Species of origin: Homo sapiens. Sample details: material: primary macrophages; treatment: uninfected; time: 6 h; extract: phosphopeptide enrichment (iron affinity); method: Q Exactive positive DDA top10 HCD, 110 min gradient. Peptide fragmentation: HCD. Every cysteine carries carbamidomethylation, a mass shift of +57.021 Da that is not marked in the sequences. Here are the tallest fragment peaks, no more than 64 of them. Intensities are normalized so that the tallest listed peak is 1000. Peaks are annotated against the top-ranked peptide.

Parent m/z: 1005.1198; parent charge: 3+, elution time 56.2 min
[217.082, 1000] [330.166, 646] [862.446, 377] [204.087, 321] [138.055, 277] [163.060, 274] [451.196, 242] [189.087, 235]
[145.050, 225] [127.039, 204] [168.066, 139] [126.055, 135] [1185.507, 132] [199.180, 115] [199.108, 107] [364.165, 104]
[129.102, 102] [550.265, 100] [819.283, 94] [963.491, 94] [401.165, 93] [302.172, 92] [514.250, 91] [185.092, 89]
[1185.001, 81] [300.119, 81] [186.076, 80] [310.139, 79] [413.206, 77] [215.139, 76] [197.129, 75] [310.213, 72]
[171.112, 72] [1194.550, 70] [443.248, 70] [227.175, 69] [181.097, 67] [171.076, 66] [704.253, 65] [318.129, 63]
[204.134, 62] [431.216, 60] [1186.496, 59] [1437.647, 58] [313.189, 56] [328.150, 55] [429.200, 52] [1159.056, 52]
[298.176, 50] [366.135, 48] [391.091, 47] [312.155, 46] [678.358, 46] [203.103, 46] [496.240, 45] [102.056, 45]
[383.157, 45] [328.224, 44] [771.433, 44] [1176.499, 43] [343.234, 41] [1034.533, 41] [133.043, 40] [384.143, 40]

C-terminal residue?
Lysine (K)

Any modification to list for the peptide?
No, none.

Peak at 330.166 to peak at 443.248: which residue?
Here the gap is 113.082, a match for leucine or isoleucine (L/I) with its residue mass of 113.084.

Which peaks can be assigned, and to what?
102.056 imm(E), 129.102 y1-H2O, 133.043 imm(C(cam)), 171.112 int TP-CO, 181.097 int TP-H2O, 185.092 int PS, 189.087 a2, 197.129 int IT-H2O, 199.108 int TP, 199.180 int II-CO, 203.103 int TT, 204.134 y2, 215.139 int IT, 217.082 b2, 227.175 int II, 302.172 a3, 310.139 int PTE-H2O, 310.213 int IIT-H2O, 312.155 b3-H2O, 313.189 int PSK, 328.150 int PTE, 328.224 int IIT, 330.166 b3, 364.165 y3, 391.091 int CDD, 429.200 int TPTE, 443.248 b4, 451.196 y4, 550.265 y5, 678.358 y6, 704.253 int PTETCD, 862.446 y8, 963.491 y9, 1034.533 y10, 1176.499 y21-NH3^2, 1185.001 y21^2, 1185.507 y21^2 iso1, 1194.550 y11, 1437.647 y13

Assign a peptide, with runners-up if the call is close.
SEIITTPTETCDDINECATPSKVSCGK
Assignment confidence: 99%

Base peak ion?
The ion at m/z 217.082 is b2, corresponding to the first 2 residues (SE), charge 1+.

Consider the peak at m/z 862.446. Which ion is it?
The peak at m/z 862.446 is assigned to y8, which represents the last 8 residues (PSKVSCGK), charge 1+.

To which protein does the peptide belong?
Adhesion G protein-coupled receptor E5 (ADGRE5, P48960), residues 52 to 78.

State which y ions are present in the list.
y2, y3, y4, y5, y6, y8, y9, y10, y11, y13 and y21.